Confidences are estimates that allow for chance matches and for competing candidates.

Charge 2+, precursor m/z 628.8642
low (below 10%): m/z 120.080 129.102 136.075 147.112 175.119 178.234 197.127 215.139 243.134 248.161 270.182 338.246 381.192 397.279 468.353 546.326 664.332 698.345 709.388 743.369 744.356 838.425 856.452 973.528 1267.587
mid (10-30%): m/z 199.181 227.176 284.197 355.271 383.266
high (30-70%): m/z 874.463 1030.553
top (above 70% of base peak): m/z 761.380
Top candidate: LLGVIPTTSAER
Confidence: 0.99
Next best: none
Modifications: none; Elemental formula: C55H97N15O18; Calculated mass: 1255.7136 Da; Error: +0.2 ppm; Explained intensity: 88%; Bond coverage: 6 of 11; Protein match: Protein CLEC16A homolog isoform X1 (LOC113494775, A0A7E5VL28); Species: Trichoplusia ni
Fragment assignments:
175.119 → y1
199.181 → a2
227.176 → b2
270.182 → internal LGV
284.197 → b3
355.271 → a4
381.192 → y7 2+
383.266 → b4
664.332 → y6
743.369 → y7-H2O
744.356 → y7-NH3
761.380 → y7
856.452 → y8-H2O
874.463 → y8
973.528 → y9
1030.553 → y10

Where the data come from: The study's record names Spodoptera frugiperda and Trichoplusia ni. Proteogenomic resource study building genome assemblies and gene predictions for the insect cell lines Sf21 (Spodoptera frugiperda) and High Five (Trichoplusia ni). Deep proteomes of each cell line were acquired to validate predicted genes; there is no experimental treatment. Recorded for this sample: strain: High Five; material: cells; extract: tryptic peptides, high pH reversed-phase prefractionated; method: MaxQuant Andromeda peak list, HCD FTMS. Protein digestion was performed with trypsin. Fragments with a clear isotope pattern were recalculated as singly charged ions.